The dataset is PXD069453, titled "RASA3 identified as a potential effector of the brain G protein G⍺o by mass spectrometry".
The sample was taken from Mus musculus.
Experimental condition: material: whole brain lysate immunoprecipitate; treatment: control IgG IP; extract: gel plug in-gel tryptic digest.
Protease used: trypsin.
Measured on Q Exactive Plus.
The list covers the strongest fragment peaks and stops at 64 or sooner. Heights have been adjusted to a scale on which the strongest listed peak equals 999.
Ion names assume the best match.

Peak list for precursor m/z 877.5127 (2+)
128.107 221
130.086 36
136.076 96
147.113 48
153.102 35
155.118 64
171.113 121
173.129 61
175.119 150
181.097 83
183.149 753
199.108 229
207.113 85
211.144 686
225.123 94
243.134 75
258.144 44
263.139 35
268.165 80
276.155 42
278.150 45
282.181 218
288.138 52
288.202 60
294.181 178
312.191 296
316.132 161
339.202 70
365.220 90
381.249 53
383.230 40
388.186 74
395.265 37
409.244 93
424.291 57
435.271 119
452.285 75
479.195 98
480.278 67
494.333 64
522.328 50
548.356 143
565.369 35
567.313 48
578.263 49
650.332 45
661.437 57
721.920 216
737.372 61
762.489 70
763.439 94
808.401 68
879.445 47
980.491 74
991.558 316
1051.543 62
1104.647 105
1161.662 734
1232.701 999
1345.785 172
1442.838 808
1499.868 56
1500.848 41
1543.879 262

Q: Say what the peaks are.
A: 175.119 [y1 +R], 288.202 [y2 +L], 435.271 [y3 +F], 548.356 [y4 +L], 661.437 [y5 +I], 762.489 [y6 +T], 991.558 [y8 +DN], 1104.647 [y9 +L], 1161.662 [y10 +G], 1232.701 [y11 +A], 1345.785 [y12 +I], 1442.838 [y13 +P], 721.920 [y13++], 1543.879 [y14 +T], 211.144 [b2 +LP], 312.191 [b3 +T], 409.244 [b4 +P], 522.328 [b5 +I], 763.439 [y14-H2O++], 294.181 [b3-H2O], 183.149 [a2], 381.249 [a4], 494.333 [a5], 171.113 [internal GL], 181.097 [internal PT-H2O], 199.108 [internal PT], 282.181 [internal PIA], 339.202 [internal PIAG], 383.230 [internal TPIA], 452.285 [internal PIAGL], 480.278 [internal PTPIA], 567.313 [internal PIAGLD]

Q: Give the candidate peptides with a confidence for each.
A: LPTPIAGLDNTILFLR [secure, 99%]

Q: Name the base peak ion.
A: What appears at m/z 1232.701 is y11, namely the last 11 residues (AGLDNTILFLR), charge 1+.

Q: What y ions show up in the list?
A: y1, y2, y3, y4, y5, y6, y8, y9, y10, y11, y12, y13 and y14.

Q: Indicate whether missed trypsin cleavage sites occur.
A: None present.